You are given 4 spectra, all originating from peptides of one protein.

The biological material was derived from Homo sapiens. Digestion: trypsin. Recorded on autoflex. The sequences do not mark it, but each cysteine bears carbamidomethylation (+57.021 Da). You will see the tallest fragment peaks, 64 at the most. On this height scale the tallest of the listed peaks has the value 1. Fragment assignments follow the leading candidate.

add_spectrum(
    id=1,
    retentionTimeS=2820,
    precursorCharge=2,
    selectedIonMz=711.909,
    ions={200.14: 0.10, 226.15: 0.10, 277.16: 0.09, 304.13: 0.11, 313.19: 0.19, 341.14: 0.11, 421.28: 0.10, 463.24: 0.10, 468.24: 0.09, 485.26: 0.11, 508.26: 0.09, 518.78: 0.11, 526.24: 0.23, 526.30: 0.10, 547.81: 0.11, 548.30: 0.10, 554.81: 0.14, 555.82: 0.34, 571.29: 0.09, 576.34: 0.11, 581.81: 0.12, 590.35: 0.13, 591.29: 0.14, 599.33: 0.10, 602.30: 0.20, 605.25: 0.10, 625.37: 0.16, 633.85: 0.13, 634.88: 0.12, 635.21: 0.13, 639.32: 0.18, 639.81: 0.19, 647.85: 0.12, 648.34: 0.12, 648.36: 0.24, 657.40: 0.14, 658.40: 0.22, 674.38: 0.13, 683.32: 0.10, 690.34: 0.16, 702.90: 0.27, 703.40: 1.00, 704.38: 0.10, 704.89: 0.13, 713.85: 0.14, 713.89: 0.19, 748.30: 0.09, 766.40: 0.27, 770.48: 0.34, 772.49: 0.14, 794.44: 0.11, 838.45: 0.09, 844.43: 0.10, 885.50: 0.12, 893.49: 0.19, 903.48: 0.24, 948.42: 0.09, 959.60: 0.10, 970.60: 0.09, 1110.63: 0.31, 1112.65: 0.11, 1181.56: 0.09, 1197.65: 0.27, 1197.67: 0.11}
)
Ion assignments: 657.40: y6 | 770.48: y7 | 885.50: y8 | 1110.63: y10 | 555.82: y10^2 | 1197.65: y11 | 599.33: y11^2 | 647.85: y12^2 | 226.15: b2 | 313.19: b3 | 766.40: b7 | 518.78: b10^2 | 702.90: precursor-H2O^2 | 703.40: precursor-NH3^2 | 341.14: internal-PQD
Best candidate: KPSPQDIAQAVLR
Conf.: 99%
Competing matches: none

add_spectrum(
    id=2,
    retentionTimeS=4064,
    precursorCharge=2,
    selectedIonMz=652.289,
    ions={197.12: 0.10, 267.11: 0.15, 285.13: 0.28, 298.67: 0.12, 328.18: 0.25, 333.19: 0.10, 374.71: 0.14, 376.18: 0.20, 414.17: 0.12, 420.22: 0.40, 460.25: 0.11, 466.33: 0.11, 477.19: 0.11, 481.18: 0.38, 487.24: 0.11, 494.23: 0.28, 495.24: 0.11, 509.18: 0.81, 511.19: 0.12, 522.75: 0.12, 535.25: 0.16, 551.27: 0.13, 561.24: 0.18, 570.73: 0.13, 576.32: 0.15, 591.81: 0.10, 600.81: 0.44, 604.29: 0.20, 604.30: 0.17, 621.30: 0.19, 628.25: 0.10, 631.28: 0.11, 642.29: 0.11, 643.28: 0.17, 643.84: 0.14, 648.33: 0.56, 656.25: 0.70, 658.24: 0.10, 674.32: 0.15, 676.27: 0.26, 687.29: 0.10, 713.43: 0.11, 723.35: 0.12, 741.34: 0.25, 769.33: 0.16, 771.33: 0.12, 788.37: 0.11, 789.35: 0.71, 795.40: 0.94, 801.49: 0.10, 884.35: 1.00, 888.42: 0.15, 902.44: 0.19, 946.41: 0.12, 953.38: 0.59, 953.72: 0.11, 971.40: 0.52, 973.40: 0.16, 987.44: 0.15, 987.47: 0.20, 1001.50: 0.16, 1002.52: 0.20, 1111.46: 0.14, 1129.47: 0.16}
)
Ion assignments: 333.19: y2 | 420.22: y3 | 535.25: y4 | 648.33: y5 | 795.40: y6 | 509.18: b4 | 656.25: b5 | 769.33: b6 | 884.35: b7 | 971.40: b8 | 522.75: y8-NH3^2 | 953.38: b8-H2O | 477.19: b8-H2O^2 | 570.73: b9-NH3^2 | 481.18: a4 | 628.25: a5 | 741.34: a6 | 643.28: precursor-H2O^2 | 285.13: internal-HF | 414.17: internal-EHF
Best candidate: [Gln->pyro-Glu]-QMEHFLDSWK
Conf.: 99%
Competing matches: none

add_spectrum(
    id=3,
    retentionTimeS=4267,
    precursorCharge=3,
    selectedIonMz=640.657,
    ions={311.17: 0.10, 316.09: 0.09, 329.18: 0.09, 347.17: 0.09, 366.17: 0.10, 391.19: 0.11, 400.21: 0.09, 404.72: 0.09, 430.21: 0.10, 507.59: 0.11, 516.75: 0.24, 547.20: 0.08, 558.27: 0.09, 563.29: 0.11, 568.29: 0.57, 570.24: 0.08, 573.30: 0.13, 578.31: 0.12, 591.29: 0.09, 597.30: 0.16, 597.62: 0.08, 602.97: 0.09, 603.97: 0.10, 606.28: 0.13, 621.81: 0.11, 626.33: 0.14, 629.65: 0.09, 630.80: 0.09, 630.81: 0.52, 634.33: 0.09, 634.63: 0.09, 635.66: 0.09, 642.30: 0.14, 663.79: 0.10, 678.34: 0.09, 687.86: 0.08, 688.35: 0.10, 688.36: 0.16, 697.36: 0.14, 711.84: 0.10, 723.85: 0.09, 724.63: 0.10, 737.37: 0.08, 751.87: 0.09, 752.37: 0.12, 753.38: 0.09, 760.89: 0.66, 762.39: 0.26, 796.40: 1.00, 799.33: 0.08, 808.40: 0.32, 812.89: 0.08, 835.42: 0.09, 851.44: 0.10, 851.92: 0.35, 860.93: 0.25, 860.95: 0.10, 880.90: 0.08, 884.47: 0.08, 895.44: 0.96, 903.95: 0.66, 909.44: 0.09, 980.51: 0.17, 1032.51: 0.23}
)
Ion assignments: 737.37: y6 | 808.40: y7 | 404.72: y7^2 | 895.44: y8 | 1032.51: y9 | 516.75: y9^2 | 573.30: y10^2 | 630.81: y11^2 | 760.89: y13^2 | 796.40: y14^2 | 903.95: y16^2 | 602.97: y16^3 | 329.18: b3 | 400.21: b4 | 621.81: y11-H2O^2 | 678.34: y12-H2O^2 | 751.87: y13-H2O^2 | 752.37: y13-NH3^2 | 851.44: y15-H2O^2 | 851.92: y15-NH3^2 | 311.17: b3-H2O | 347.17: internal-QAF | 366.17: internal-DLH
Best candidate: LSQAFIDLHSAGNMLFR
Conf.: 99%
Competing matches: none

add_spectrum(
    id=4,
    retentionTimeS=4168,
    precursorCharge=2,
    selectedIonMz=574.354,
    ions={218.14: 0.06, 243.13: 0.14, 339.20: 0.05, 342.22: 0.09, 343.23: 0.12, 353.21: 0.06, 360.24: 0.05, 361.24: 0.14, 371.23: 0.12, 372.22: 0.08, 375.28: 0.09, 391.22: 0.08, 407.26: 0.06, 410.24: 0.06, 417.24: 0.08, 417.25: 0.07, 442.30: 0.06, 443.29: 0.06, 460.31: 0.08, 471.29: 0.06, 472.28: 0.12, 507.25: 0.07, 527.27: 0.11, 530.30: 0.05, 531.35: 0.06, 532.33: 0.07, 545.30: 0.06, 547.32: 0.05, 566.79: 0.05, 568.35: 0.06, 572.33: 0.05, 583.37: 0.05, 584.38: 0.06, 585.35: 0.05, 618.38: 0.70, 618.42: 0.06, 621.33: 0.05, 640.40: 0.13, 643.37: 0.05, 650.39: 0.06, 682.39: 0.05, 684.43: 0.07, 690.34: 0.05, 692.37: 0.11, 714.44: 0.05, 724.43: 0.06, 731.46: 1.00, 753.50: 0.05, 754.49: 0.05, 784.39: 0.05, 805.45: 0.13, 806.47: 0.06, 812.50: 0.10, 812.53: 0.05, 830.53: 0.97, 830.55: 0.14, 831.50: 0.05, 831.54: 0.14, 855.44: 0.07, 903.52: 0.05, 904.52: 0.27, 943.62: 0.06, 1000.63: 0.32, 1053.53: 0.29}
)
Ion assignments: 361.24: y3 | 460.31: y4 | 531.35: y5 | 618.38: y6 | 731.46: y7 | 830.53: y8 | 943.62: y9 | 1000.63: y10 | 417.25: b4 | 343.23: y3-H2O | 442.30: y4-H2O | 443.29: y4-NH3 | 714.44: y7-NH3 | 812.53: y8-H2O | 371.23: internal-VLSA
Best candidate: FGIVLSAVITK
Conf.: 99%
Competing matches: none

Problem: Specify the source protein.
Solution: E3 ubiquitin-protein ligase RNF213 (RNF213, Q63HN8).